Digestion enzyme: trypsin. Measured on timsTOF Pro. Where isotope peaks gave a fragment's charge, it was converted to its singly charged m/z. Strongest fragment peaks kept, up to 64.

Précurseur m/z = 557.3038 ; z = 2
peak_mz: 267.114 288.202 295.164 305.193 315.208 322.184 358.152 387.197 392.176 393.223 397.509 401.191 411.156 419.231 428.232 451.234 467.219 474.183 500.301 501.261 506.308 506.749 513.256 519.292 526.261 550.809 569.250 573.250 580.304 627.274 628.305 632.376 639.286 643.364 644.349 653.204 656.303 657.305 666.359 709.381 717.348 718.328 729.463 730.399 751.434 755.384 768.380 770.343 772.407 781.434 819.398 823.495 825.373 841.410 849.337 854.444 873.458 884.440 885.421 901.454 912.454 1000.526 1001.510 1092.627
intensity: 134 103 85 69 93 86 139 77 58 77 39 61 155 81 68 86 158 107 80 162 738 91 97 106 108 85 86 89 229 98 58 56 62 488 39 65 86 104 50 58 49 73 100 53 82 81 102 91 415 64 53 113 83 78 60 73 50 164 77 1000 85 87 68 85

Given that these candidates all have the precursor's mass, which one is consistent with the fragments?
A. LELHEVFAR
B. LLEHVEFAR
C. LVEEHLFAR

(C)

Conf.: confident, 99%
Peak labels:
393.223: y_3 +FAR
506.308: y_4 +L
643.364: y_5 +H
322.184: y_5^2
772.407: y_6 +E
901.454: y_7 +E
451.234: y_7^2
1000.526: y_8 +V
755.384: y_6-NH3
884.440: y_7-NH3